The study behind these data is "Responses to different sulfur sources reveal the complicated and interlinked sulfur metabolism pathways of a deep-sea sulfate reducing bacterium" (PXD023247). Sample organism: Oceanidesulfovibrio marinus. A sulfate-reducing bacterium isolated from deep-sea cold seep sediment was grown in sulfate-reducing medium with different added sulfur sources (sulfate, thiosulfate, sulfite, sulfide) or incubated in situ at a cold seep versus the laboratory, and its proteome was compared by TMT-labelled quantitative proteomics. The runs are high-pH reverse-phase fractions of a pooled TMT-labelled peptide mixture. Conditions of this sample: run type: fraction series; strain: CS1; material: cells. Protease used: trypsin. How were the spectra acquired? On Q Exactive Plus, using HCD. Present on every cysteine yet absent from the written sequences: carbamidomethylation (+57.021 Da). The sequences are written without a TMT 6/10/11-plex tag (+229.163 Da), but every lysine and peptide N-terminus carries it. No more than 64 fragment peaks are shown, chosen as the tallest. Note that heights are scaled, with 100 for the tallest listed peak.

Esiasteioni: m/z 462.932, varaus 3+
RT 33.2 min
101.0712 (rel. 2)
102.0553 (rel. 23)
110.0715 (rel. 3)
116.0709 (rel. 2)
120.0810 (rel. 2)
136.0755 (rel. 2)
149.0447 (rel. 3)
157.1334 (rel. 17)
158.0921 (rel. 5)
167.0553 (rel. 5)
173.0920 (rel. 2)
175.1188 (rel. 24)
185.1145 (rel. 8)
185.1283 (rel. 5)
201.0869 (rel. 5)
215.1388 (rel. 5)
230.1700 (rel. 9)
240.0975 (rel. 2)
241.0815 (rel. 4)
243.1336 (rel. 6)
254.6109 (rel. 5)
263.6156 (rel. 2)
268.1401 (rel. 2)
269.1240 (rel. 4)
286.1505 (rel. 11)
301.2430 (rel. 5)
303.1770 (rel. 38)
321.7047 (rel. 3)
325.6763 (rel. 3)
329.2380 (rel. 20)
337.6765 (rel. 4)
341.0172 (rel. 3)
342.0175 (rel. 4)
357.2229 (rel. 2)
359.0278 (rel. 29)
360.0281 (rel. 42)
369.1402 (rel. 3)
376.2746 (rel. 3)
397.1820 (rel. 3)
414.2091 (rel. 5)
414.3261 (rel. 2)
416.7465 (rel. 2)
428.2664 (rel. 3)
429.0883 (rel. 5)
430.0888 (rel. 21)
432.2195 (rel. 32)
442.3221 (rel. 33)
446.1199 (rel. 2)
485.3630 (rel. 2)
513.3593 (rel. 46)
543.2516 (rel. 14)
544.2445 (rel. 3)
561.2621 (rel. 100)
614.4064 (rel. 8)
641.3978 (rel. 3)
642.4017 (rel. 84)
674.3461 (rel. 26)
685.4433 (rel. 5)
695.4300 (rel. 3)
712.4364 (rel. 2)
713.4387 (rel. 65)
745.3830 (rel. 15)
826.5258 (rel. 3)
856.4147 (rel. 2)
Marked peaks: 175.1188 is y1, 303.1770 is y2, 432.2195 is y3, 561.2621 is y4, 674.3461 is y5, 337.6765 is y5²⁺, 745.3830 is y6, 329.2380 is b1, 442.3221 is b2, 513.3593 is b3, 642.4017 is b4, 713.4387 is b5, 826.5258 is b6, 158.0921 is y1-NH3, 286.1505 is y2-NH3, 414.2091 is y3-H2O, 543.2516 is y4-H2O, 856.4147 is y7-H2O, 695.4300 is b5-H2O, 301.2430 is a1, 414.3261 is a2, 485.3630 is a3, 614.4064 is a4, 685.4433 is a5, 157.1334 is int. LA-CO, 173.0920 is int. AE-CO, 185.1283 is int. LA, 201.0869 is int. AE, 215.1388 is int. IE-CO, 243.1336 is int. IE, 101.0712 is Q immonium, 102.0553 is E immonium, 230.1700 is intact tag
Likeliest peptide: VLAEAIEEQR
How sure: secure, 99%
PTMs: only the fixed ones; Intensity explained: 78%; Cleavages seen: 9 of 9; Protein: protein-glutamate O-methyltransferase (DQK91_12875, A0A6P1ZFV8); Taxon: Oceanidesulfovibrio marinus; Neutral mass: 1385.774 Da